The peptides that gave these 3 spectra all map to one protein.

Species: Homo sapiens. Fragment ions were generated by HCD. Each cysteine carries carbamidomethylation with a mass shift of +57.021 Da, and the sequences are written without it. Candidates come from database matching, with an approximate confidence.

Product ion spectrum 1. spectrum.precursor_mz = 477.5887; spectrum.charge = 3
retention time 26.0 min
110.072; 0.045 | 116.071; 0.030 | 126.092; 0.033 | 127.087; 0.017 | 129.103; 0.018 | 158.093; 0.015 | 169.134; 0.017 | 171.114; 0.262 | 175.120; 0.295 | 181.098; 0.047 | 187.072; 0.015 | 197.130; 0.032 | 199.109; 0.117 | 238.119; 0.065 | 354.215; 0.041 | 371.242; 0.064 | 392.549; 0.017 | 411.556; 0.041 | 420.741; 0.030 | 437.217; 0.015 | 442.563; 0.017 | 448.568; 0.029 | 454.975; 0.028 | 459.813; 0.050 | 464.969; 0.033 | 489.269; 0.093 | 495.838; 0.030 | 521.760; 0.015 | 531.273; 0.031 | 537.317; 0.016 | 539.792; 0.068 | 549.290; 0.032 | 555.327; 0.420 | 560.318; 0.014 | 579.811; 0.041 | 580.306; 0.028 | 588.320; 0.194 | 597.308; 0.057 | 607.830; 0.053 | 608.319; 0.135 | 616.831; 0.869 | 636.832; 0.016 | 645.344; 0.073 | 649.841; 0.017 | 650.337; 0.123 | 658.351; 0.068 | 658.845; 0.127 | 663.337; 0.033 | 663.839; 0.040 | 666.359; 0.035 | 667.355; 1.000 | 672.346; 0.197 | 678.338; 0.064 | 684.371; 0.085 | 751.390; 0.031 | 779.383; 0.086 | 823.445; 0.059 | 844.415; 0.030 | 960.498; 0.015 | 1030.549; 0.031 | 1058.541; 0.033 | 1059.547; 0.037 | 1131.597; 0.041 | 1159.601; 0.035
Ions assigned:
175.120,y1
371.242,y3
555.327,y5
684.371,y6
420.741,y7++
489.269,y8++
539.792,y9++
588.320,y10++
392.549,y10+++
616.831,y11++
411.556,y11+++
667.355,y12++
199.109,b2
158.093,y1-NH3
354.215,y3-NH3
537.317,y5-H2O
666.359,y6-H2O
823.445,y7-NH3
960.498,y8-NH3
579.811,y10-NH3++
607.830,y11-H2O++
608.319,y11-NH3++
658.351,y12-H2O++
658.845,y12-NH3++
181.098,b2-H2O
238.119,b3-H2O
521.760,b10-H2O++
171.114,a2
169.134,int(PV-CO)
197.130,int(PV)
110.072,imm H
Candidates, best first:
1. PTGPTHREPSPVR: 99%

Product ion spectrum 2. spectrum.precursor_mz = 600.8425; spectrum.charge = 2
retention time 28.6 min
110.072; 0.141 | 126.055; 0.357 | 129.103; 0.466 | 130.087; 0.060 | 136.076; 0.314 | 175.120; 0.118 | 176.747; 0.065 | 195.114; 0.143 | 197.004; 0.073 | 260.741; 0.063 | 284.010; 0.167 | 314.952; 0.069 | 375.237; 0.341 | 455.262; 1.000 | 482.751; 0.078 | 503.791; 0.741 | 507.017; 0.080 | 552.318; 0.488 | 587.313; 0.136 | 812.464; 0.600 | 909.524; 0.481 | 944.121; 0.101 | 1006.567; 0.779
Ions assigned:
175.120,y1
375.237,y3
587.313,y5
812.464,y7
909.524,y8
455.262,y8++
1006.567,y9
503.791,y9++
552.318,y10++
195.114,b2
Candidates, best first:
1. PPPPPKPDLSR: 99%

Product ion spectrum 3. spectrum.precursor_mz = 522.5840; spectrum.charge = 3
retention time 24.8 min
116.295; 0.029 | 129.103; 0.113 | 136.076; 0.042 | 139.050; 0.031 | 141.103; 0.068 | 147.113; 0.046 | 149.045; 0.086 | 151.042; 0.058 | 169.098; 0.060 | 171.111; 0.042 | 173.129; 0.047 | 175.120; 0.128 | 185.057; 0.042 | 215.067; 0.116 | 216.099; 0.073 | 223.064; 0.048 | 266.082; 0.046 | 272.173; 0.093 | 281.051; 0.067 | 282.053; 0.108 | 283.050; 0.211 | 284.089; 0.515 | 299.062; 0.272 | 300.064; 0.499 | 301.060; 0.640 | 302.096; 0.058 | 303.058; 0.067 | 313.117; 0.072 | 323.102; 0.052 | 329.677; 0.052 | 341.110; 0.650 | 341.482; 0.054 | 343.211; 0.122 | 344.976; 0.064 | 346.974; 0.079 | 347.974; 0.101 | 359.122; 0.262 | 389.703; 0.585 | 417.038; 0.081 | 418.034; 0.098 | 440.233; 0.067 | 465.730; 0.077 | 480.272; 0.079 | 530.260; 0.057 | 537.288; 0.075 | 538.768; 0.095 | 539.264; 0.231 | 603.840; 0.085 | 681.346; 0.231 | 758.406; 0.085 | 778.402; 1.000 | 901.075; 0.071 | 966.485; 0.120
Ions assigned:
175.120,y1
272.173,y2
343.211,y3
480.272,y4
537.288,y5
681.346,y7
778.402,y8
389.703,y8++
440.233,y9++
966.485,y10
215.067,b2
302.096,b3
359.122,b4
538.768,y11-H2O++
539.264,y11-NH3++
284.089,b3-H2O
341.110,b4-H2O
141.103,int(AP-CO)
169.098,int(AP)
216.099,int(QS)
Candidates, best first:
1. [Acetyl]-GDSGIQSTPGSGHAPR: 99%

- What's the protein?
  Palmitoyltransferase ZDHHC5 (ZDHHC5, Q9C0B5).

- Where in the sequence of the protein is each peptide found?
  PPPPPKPDLSR (312-322), PTGPTHREPSPVR (520-532), GDSGIQSTPGSGHAPR (567-582).

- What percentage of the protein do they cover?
  Residues covered: 40; residues in the protein: 715; coverage: 6%.